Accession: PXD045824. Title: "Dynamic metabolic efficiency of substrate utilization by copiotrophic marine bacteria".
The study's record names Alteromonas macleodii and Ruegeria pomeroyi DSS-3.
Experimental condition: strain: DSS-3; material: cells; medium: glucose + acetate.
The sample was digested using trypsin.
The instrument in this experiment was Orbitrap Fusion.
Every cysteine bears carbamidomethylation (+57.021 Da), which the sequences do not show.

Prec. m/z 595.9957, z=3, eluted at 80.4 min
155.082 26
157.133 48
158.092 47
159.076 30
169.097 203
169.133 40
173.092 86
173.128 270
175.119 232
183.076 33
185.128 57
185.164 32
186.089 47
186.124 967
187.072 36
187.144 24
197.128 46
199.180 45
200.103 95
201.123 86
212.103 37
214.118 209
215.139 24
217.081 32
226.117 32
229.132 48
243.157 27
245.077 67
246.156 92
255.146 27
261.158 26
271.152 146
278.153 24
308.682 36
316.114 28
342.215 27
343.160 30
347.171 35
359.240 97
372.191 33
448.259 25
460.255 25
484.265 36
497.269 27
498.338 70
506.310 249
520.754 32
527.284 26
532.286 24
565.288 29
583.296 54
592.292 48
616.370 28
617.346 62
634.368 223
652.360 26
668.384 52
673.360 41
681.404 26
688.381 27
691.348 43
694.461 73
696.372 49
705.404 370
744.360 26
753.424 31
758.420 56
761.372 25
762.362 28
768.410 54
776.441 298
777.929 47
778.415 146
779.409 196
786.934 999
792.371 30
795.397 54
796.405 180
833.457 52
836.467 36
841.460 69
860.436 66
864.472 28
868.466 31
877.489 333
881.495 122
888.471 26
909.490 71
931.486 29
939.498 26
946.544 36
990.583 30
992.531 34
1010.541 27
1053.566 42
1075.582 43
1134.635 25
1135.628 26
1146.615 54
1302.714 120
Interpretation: NVGGRPAGSITAAQFLAR 99%
Modifications: none | Formula: C77H128N26O23 | Monoisotopic mass: 1784.9646 Da | Precursor error: +0.4 ppm | Share of listed intensity explained: 75% | Bonds covered: 14 of 17 | Measured neutral mass: 1784.965 Da
Interpreted peaks: 155.082: TA-H2O internal, 157.133: LA-CO internal, 158.092: y1-NH3, 169.097: PA internal, 173.092: TA internal, 173.128: SI-CO internal, 175.119: y1, 185.128: LA internal, 186.124: a2, 187.144: IT-CO internal, 197.128: IT-H2O internal, 200.103: AQ internal, 201.123: SI internal, 214.118: b2, 215.139: IT internal, 226.117: PAG internal, 229.132: y2-NH3, 246.156: y2, 261.158: FL internal, 271.152: GGR internal, 342.215: y3-NH3, 347.171: AQF internal, 359.240: y3, 460.255: AQFL internal, 484.265: b5, 506.310: y4, 527.284: PAGSIT internal, 532.286: b12-H2O++, 617.346: y5-NH3, 634.368: y5, 688.381: y6-NH3, 705.404: y6, 758.420: y15++, 768.410: a9, 776.441: y7, 777.929: y16-H2O++, 778.415: y16-NH3++, 786.934: y16++, 796.405: b9, 836.467: y17++, 877.489: y8, 881.495: a10, 909.490: b10, 992.531: b11-H2O, 1010.541: b11, 1134.635: y11, 1302.714: y13